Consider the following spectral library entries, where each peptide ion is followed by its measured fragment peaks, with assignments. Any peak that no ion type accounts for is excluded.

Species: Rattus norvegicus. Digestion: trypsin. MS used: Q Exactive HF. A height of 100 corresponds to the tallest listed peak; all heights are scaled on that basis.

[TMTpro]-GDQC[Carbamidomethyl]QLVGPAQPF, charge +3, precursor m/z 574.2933
120.081 , 19 imm(F)
141.102 , 9 int PA-28
155.081 , 25 int GP
166.086 , 9 y1
169.097 , 10 int PA
226.119 , 21 int QP
263.139 , 100 y2
289.097 , 11 int QC[Carbamidomethyl]
297.156 , 24 int PAQ
305.214 , 14 cleaved tag
325.184 , 6 int VGPA
354.177 , 23 int GPAQ
362.236 , 10 b1
373.187 , 5 y3-18
477.263 , 43 b2
577.327 , 7 a3
587.311 , 11 b3-18
605.321 , 89 b3
737.357 , 8 a4
765.352 , 51 b4
865.414 , 13 a5
893.410 , 74 b5
978.499 , 10 a6
1006.494 , 41 b6
1105.564 , 16 b7
1162.584 , 9 b8
Confidence: secure

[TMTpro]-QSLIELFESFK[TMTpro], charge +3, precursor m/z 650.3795
120.081 , 100 imm(F)
215.139 , 3 int IE-28
243.134 , 7 int IE
249.124 , 8 int FE-28
277.118 , 8 int FE
305.215 , 8 cleaved tag
433.273 , 7 b1
451.320 , 52 y1
520.305 , 12 b2
598.388 , 23 y2
605.395 , 4 a3
615.378 , 3 b3-18
633.389 , 43 b3
685.420 , 32 y3
746.474 , 39 b4
796.452 , 6 y4-18
814.463 , 15 y4
875.515 , 80 b5
961.533 , 8 y5
988.601 , 20 b6
Confidence: secure

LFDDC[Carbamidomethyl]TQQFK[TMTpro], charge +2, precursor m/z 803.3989
120.081 , 45 imm(F)
231.061 , 5 int DD
233.165 , 39 a2
261.160 , 20 b2
263.103 , 7 int FD
276.065 , 6 int DC[Carbamidomethyl]
305.214 , 16 cleaved tag
376.187 , 12 b3
378.130 , 16 int FDD
391.092 , 11 int DDC[Carbamidomethyl]
451.320 , 100 y1
491.213 , 14 b4
598.388 , 99 y2
708.437 , 7 y3-18
709.420 , 34 y3-17
726.447 , 55 y3
836.493 , 8 y4-18
837.479 , 33 y4-17
854.505 , 27 y4
955.553 , 14 y5
956.555 , 15 y5 iso1
1115.582 , 9 y6
1230.608 , 6 y7
1345.638 , 8 y8
Confidence: secure